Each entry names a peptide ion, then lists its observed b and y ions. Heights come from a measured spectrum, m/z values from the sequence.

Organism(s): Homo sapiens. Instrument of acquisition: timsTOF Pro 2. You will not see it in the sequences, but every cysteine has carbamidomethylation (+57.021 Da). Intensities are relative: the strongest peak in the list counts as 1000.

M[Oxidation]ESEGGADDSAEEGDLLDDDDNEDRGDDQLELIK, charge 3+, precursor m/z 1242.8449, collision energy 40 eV
(277.085, 490) (b2); (364.117, 245) (b3); (493.160, 1000) (b4); (678.240, 623) (b7); (743.466, 868) (y6);
(772.881, 773) (y13(2+)); (793.267, 547) (b8); (858.493, 792) (y7)

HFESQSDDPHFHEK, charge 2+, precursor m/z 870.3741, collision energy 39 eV
(276.155, 576) (y2); (285.135, 515) (b2); (413.214, 849) (y3); (414.177, 591) (b3); (501.209, 167) (b4);
(560.283, 424) (y4); (794.394, 424) (y6); (946.354, 1000) (b8)

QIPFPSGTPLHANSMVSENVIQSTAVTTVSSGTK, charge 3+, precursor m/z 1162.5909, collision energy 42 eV
(479.246, 227) (y5); (578.314, 250) (y6); (633.830, 614) (y13(2+)); (670.356, 977) (b6); (679.362, 523) (y7);
(690.372, 614) (y14(2+)); (780.410, 750) (y8); (828.425, 250) (b8); (879.478, 1000) (y9); (882.941, 341) (b17(2+));
(947.462, 523) (b18(2+)); (950.515, 477) (y10); (1004.483, 932) (b19(2+)); (1051.563, 841) (y11); (1054.017, 250) (b20(2+));
(1110.560, 455) (b21(2+)); (1266.654, 500) (y13); (1268.629, 659) (b24(2+)); (1304.147, 500) (b25(2+)); (1353.681, 682) (b26(2+))

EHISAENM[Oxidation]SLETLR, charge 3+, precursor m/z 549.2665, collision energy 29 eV
(267.109, 307) (b2); (359.708, 190) (y6(2+)); (380.193, 307) (b3); (389.251, 307) (y3); (464.695, 268) (b8(2+));
(467.225, 647) (b4); (518.293, 1000) (y4); (538.262, 203) (b5); (564.753, 366) (b10(2+)); (590.287, 78) (y10(2+));
(631.377, 157) (y5); (667.305, 65) (b6); (718.409, 340) (y6); (781.348, 281) (b7); (865.445, 229) (y7);
(928.383, 183) (b8); (1015.415, 137) (b9)

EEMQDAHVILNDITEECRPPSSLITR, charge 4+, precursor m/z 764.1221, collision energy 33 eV
(259.092, 359) (b2); (470.695, 387) (b8(2+)); (513.806, 472) (y9(2+)); (518.192, 77) (b4); (583.779, 190) (b10(2+));
(589.367, 77) (y5); (593.822, 408) (y10(2+)); (633.218, 218) (b5); (640.801, 563) (b11(2+)); (658.343, 352) (y11(2+));
(698.314, 451) (b12(2+)); (722.864, 345) (y12(2+)); (754.856, 310) (b13(2+)); (773.388, 1000) (y13(2+)); (829.930, 162) (y14(2+));
(841.315, 70) (b7); (870.504, 169) (y8); (887.444, 289) (y15(2+)); (934.423, 218) (b16(2+)); (944.465, 197) (y16(2+));
(1001.007, 70) (y17(2+)); (1053.467, 77) (b9); (1057.549, 324) (y18(2+))

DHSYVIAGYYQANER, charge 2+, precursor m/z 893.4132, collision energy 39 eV
(253.093, 1000) (b2); (340.125, 889) (b3); (489.242, 136) (y4); (503.188, 333) (b4); (602.257, 556) (b5);
(617.300, 123) (y5); (715.341, 148) (b6); (780.363, 494) (y6); (786.378, 654) (b7); (843.400, 395) (b8);
(1000.448, 469) (y8); (1006.463, 136) (b9); (1071.485, 136) (y9); (1184.569, 123) (y10)

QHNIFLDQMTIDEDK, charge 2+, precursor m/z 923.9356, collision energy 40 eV
(262.140, 919) (y2); (266.125, 1000) (b2); (380.168, 177) (b3); (391.182, 791) (y3); (493.252, 742) (b4);
(506.209, 548) (y4); (619.293, 871) (y5); (640.320, 177) (b5); (720.341, 371) (y6); (753.404, 661) (b6);
(851.382, 693) (y7); (979.440, 355) (y8); (1207.551, 194) (y10); (1467.704, 161) (y12); (1585.732, 387) (b13)